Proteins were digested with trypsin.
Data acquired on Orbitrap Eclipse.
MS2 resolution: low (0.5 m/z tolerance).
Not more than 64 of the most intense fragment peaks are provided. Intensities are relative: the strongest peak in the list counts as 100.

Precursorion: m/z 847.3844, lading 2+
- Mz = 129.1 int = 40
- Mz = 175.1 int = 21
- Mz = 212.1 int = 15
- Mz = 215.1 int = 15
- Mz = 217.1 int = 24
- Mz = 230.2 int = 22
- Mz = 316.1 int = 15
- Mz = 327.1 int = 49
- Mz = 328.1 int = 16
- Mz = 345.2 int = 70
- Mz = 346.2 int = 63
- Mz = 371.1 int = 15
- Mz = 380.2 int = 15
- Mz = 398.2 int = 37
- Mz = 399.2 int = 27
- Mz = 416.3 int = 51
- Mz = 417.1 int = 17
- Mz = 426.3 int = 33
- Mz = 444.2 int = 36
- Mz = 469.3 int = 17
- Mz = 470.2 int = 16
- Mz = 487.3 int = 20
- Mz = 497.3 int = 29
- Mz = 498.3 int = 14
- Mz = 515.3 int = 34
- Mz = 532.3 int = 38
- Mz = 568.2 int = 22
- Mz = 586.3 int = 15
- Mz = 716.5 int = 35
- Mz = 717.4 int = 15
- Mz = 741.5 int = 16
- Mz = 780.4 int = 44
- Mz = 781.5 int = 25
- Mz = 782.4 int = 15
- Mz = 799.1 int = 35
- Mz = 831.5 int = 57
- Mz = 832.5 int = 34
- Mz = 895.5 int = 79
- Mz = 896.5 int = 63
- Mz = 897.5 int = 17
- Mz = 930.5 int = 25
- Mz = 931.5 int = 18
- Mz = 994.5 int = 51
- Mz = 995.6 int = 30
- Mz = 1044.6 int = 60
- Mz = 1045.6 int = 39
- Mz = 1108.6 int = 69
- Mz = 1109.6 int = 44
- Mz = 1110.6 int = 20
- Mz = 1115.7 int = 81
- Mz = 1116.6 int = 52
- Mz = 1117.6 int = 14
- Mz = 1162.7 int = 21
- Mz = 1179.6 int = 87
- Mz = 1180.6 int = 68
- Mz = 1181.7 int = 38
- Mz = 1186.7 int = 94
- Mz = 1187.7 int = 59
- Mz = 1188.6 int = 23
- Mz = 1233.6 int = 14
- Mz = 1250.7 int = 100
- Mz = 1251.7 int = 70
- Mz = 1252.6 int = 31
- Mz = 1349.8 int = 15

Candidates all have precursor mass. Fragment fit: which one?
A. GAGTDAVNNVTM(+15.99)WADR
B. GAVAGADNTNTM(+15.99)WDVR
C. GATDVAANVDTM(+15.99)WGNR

Best fit: C
Matched fragment ions of the b and y series: 2 for A, 2 for B and 19 for C.

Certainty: 0.99
Assigned peaks:
129.1  b2
175.1  y1
212.1  b3-H2O
230.2  b3
327.1  b4-H2O
345.2  b4
416.3  a5
426.3  b5-H2O
444.2  b5
487.3  a6
497.3  b6-H2O
515.3  b6
532.3  y4
568.2  b7-H2O
586.3  b7
780.4  y6
895.5  y7
994.5  y8
995.6  y8 13C
1108.6  y9
1109.6  y9 13C
1162.7  b12
1179.6  y10
1180.6  y10 13C
1233.6  y11-NH3
1250.7  y11
1251.7  y11 13C
1349.8  y12